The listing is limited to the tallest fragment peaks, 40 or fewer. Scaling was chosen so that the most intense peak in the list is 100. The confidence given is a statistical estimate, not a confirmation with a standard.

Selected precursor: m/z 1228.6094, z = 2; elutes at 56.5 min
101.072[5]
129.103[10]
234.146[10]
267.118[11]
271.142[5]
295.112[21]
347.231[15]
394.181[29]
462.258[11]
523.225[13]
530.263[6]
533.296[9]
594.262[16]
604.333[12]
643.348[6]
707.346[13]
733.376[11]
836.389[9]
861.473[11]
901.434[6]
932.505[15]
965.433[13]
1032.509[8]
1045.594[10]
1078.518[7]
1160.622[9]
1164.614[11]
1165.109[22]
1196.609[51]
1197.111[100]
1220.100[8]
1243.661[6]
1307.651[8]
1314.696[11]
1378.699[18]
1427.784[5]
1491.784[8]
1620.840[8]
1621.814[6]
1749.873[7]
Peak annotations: y(1)-H2O at 129.103; y(2) at 234.146; a(2) at 267.118; b(2) at 295.112; y(3) at 347.231; b(3) at 394.181; y(4) at 462.258; b(4) at 523.225; b(5)-CH4SO at 530.263; y(5) at 533.296; b(5) at 594.262; y(6) at 604.333; b(6)-CH4SO at 643.348; b(6) at 707.346; y(7) at 733.376; b(7) at 836.389; y(8) at 861.473; b(8)-CH4SO at 901.434; y(9) at 932.505; b(8) at 965.433; y(10) at 1045.594; b(9) at 1078.518; y(11) at 1160.622; parent-CH4SO 2+ at 1196.609; parent-CH4SO 2+ isotope at 1197.111; parent-NH3 2+ at 1220.100; y(12)-CH4SO at 1243.661; y(12) at 1307.651; y(13)-CH4SO at 1314.696; y(13) at 1378.699; y(14)-CH4SO at 1427.784; y(14) at 1491.784; y(16) at 1749.873
Peptide: M(ox)FVEALEEIAM(ox)DIAKEAADLSK
Posterior probability: 99%
PTMs: oxidation on M1 and oxidation on M11
Elemental formula: C106H174N24O38S2
Mass error: +7.3 ppm
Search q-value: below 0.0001
Protein: Archaeal histone A (HMmA, Q6M085)
Organism: Methanococcus maripaludis
Precursor neutral mass: 2455.204 Da
Residues the ladder does not order: M1-F2, S21-K22

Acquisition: Species listed for the study: Nitratidesulfovibrio vulgaris str. Hildenborough and Methanococcus maripaludis S2. Sample details: material: whole cells; medium: CCMA medium, anaerobic, 37 °C; time: stationary phase. Protease: trypsin. Mass spectrometer Orbitrap Exploris 480, fragmentation HCD.